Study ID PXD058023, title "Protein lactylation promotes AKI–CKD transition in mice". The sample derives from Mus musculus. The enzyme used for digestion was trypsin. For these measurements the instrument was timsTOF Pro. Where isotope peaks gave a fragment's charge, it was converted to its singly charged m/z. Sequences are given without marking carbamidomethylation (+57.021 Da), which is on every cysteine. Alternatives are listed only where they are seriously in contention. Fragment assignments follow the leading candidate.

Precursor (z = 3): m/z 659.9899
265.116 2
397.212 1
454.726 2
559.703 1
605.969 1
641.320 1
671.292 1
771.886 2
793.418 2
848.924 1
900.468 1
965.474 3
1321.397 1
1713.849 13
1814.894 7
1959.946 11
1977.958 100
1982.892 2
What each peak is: 265.116 = b2+; 397.212 = y6++; 454.726 = y7++; 771.886 = y12++; 793.418 = y6+; 848.924 = y14-NH3++; 965.474 = y8+; 1713.849 = y14+; 1814.894 = y15+; 1977.958 = precursor+
Call: YTGNTYK(+86.04)VGDTYERPK
Confidence in the match: 35%
Close rivals: none found
Measured neutral mass: 1976.948 Da